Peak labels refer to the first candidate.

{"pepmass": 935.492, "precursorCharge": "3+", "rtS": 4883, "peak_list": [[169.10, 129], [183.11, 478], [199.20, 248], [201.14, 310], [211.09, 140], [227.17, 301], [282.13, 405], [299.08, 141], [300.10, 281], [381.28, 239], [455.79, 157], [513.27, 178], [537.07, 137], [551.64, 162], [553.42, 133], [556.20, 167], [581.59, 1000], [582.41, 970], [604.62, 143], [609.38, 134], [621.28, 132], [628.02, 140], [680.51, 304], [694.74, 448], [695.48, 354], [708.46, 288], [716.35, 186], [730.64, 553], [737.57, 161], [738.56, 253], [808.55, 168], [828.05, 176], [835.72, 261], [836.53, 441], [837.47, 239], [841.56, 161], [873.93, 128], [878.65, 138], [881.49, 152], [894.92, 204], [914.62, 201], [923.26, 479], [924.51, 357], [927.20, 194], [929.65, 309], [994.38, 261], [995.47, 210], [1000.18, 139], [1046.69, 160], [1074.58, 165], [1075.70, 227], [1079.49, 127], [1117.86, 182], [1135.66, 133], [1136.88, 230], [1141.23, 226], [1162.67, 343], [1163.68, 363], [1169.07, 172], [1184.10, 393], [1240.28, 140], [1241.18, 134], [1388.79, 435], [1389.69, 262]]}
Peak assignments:
708.46: y6
1162.67: y11
1388.79: y13 +PE
730.64: y14^2+ +A
835.72: y16^2+ +PI
201.14: b2 +EA
300.10: b3 +V
199.20: b4^2+ +P
680.51: b7 +VAI
737.57: b8 +G
1135.66: b12
183.11: b2-18
282.13: b3-18
808.55: a9
836.53: y7 or b9
929.65: p-18^3+
1389.69: y13 isotope
Peptide: EAVPVAIGVQGNPIAPEPAASQGFTVER - 90%
Modified residues: none
Elemental formula: C124H198N34O40
Intensity explained: 32%
Bond coverage: 10 of 27
Neutral mass: 2803.454 Da
Residues the ladder does not order: E1-A2, V5-I7, V9-N12, P13-I14, P16-E17, P18-Q22, G23-R28

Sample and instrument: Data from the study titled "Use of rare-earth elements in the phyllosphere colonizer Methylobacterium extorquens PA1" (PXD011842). The sample material stems from Methylorubrum extorquens PA1. Sample details: strain: PA1; material: bacterial cells; setting: in planta (Arabidopsis thaliana phyllosphere). Protein cleavage by trypsin. Data were collected with HCD fragmentation on Orbitrap Fusion. Fragment m/z values are accurate only to about 0.5.